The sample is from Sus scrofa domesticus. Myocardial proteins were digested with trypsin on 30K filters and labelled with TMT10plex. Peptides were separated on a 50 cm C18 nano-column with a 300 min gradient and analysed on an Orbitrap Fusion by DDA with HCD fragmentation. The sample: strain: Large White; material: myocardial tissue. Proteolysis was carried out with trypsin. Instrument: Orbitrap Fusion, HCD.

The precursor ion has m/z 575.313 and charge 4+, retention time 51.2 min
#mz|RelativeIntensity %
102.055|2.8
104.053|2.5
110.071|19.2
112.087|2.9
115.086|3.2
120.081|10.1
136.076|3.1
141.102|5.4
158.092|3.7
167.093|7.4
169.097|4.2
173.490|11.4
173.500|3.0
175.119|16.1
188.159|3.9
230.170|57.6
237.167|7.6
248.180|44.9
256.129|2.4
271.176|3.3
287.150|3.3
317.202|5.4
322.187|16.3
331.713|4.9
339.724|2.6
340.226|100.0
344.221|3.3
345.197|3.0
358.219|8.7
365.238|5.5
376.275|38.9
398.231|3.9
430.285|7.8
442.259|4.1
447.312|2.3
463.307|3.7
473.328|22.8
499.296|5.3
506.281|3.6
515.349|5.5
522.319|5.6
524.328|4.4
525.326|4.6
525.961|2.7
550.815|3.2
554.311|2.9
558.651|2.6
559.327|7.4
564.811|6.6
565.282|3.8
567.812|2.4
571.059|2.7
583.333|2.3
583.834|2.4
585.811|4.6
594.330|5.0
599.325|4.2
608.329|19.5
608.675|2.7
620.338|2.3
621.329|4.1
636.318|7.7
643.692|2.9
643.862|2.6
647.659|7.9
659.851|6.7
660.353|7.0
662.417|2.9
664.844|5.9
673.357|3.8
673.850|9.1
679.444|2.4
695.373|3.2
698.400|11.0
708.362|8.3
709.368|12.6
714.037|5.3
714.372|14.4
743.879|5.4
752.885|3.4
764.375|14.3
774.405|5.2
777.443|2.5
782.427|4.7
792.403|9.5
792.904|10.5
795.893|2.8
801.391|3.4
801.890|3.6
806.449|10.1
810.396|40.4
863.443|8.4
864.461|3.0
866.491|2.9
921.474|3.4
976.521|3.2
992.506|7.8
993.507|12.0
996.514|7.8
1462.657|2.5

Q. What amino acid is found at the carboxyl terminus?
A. Lysine, symbol K.

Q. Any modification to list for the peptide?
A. Yes, it bears a TMT 6/10/11-plex tag on the N-terminus and a TMT 6/10/11-plex tag on K17.

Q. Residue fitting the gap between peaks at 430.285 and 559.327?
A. For a gap of 129.042, the match is glutamate (E), with residue mass 129.043.

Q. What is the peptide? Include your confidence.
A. [TMT6plex]-SLERPASSASMASDFRK[TMT6plex]
Confidence: near certain

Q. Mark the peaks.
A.
imm. E: 102.055
imm. M: 104.053
imm. R-NH3: 112.087
imm. F: 120.081
int. PA-CO: 141.102
int. PA: 169.097
intact tag: 230.170
int. PAS: 256.129
b1: 317.202
y3-NH3(2+): 331.713
y3(2+): 340.226
b4(2+): 358.219
y1: 376.275
b5-NH3(2+): 398.231
b2: 430.285
b6(2+): 442.259
y2-NH3: 515.349
b3: 559.327
b9(2+): 564.811
parent-NH3(4+): 571.059
y8(2+): 585.811
b10-H2O(2+): 599.325
b10(2+): 608.329
y9(2+): 621.329
y3-NH3: 662.417
y10(2+): 664.844
b11(2+): 673.850
y3: 679.444
b4-NH3: 698.400
y11(2+): 708.362
b12(2+): 709.368
y12(2+): 743.879
b13(2+): 752.885
y4-NH3: 777.443
y13(2+): 792.403
y13(2+) 13C: 792.904
b14-H2O(2+): 801.391
b14-NH3(2+): 801.890
b14(2+): 810.396
b6-NH3: 866.491
Likely co-fragmented peptide: [TMT6plex]-DGYAQVLR/2 at m/z 575.82, with y1 175.119, b3 565.282, b4 636.318, b5 764.375, y7 806.449, b6 863.443